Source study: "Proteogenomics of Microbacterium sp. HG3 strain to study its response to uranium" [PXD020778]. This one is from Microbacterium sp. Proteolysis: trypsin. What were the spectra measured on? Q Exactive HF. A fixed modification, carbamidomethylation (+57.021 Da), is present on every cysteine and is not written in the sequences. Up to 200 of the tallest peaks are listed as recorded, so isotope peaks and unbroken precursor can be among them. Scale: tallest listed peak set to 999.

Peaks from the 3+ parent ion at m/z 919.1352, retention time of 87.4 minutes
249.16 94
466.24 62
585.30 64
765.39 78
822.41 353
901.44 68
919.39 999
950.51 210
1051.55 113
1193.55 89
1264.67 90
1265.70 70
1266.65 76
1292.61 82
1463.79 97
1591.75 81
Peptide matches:
  RDVVDTQSYEVALDLTKGAEVFGSR, 0.90
Modified residues: none
Error: +0.5 ppm
Stretches of unproven order: R1-D5, T6-S8, Y9-E10, A12-D14, A19-V21, F22-R25
Peak labels: 466.24 y4 | 585.30 b5 | 765.39 y7 | 822.41 y8 | 901.44 b8 | 950.51 y9 | 1051.55 y10 | 1193.55 b10 | 1292.61 b11 | 1463.79 y14 | 1591.75 b14